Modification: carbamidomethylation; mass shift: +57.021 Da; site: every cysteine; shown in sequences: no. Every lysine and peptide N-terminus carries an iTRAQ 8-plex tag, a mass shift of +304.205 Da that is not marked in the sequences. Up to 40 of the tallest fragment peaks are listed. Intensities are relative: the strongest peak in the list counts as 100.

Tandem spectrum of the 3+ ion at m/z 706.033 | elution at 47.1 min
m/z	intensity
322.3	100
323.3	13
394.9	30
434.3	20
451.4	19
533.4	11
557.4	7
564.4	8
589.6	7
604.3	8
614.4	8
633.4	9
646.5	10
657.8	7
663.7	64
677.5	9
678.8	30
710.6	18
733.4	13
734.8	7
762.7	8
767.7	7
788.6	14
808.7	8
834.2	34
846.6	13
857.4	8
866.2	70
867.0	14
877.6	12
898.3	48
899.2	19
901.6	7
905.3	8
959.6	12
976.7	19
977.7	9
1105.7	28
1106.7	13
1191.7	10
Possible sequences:
1) IRVDIM[Oxidation]ENQIM[Oxidation]DFR (prob. 90%)
Molecular formula: C83[13C]7H150N25[15N]O28S2
Explained intensity: 34%
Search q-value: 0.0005
Protein: Glutathione S-transferase Mu 5 (Gstm5, Q9Z1B2)
Protein positions: 99-112
Precursor neutral mass: 2115.077 Da
Annotated peaks: y2 (322.3) | b4 2+ (394.9) | b5 2+ (451.4) | b2-NH3 (557.4) | b7 2+ (589.6) | b8 2+ (646.5) | b9 2+ (710.6) | b4 (788.6) | b12 2+ (898.3) | b5 (901.6)

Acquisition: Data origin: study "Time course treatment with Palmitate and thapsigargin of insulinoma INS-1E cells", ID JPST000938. The material is from Rattus rattus. Conditions of this sample: material: INS-1E insulinoma cells; strain: INS-1E. The peptides come from proteins digested with trypsin. The peptide ions were fragmented by CID; the mass spectrometer was LTQ Orbitrap Velos. Low-resolution MS/MS; allow 0.5 m/z on fragment masses.